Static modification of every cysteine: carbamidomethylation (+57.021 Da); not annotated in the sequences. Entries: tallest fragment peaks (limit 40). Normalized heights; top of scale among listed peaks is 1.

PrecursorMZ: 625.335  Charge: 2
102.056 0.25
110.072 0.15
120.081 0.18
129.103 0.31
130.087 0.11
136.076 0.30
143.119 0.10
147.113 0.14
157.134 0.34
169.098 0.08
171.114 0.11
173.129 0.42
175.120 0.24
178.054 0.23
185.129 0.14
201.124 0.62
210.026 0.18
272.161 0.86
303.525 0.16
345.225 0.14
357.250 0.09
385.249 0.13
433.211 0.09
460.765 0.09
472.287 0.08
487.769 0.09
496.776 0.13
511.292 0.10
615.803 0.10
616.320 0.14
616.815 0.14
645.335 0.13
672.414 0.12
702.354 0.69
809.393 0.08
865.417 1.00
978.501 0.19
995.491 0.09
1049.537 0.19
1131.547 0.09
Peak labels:
y1 +R 175.120
y3 +IG 345.225
y6 +GQD 645.335
y7 +G 702.354
y8 +Y 865.417
y8++ 433.211
y9 +I 978.501
y10 +A 1049.537
b2 +SL 201.124
b3 +A 272.161
b4 +I 385.249
a2 173.129
a4 357.250
p-H2O++ 616.320
p-NH3++ 616.815
internal IG-CO 143.119
internal LA-CO 157.134
internal IG 171.114
internal LA 185.129
immonium Y 136.076
Candidate: SLAIYGGQDIGR [almost certain]
Monoisotopic mass: 1248.6463 Da
Share of listed intensity explained: 69%
Order not shown by the fragments: S1-L2, G7-D9, I10-G11

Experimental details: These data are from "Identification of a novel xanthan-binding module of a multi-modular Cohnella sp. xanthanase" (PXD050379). Organism: Cohnella sp. Experimental condition: strain: 56 VKM B-36720; genome: JAZDQE000000000; material: culture supernatant (secretome); extract: in-gel tryptic digest. enzyme=trypsin. Mass spectrometer: Q Exactive HF. Fragmentation method: HCD.